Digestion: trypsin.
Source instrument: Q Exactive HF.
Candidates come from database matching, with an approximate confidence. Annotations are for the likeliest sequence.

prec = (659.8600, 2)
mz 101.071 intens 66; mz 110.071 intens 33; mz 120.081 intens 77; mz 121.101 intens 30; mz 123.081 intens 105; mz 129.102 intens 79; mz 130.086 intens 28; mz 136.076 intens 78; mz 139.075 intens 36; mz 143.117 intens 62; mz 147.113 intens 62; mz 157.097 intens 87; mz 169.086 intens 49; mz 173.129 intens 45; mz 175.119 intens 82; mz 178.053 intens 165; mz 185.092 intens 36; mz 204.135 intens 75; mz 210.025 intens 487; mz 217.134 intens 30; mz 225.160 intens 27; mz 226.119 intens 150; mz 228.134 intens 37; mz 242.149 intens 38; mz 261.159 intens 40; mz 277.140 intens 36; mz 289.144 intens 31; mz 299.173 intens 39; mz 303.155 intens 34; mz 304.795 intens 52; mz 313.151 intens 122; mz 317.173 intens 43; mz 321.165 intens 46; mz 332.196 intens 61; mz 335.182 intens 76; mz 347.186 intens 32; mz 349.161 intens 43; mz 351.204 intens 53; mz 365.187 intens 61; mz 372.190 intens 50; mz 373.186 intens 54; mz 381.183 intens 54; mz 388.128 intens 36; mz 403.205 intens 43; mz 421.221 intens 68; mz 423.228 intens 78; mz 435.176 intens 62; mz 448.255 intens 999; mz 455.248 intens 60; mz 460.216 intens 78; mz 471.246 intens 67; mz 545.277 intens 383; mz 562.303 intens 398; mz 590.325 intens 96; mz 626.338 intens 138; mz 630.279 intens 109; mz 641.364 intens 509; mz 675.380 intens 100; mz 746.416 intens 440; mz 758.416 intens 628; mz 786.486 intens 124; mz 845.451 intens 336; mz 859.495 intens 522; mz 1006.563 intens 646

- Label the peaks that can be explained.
  imm. Q = 101.071 | imm. F = 120.081 | y1-H2O = 129.102 | y1-NH3 = 130.086 | y1 = 147.113 | a2 = 157.097 | b2 = 185.092 | y2 = 204.135 | int PQ = 226.119 | int IN = 228.134 | int FL = 261.159 | int AIN = 299.173 | b3 = 313.151 | int FLA = 332.196 | y3 = 351.204 | int PQF = 373.186 | y4 = 448.255 | b4 = 460.216 | y5-NH3 = 545.277 | y5 = 562.303 | b6-H2O = 626.338 | y6 = 675.380 | y7 = 746.416 | y8 = 859.495 | y9 = 1006.563

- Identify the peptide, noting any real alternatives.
  SPQFLAINPFGK
Match probability: 99%

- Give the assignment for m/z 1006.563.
  The ion at m/z 1006.563 is y9, corresponding to the last 9 residues (FLAINPFGK), charge 1+.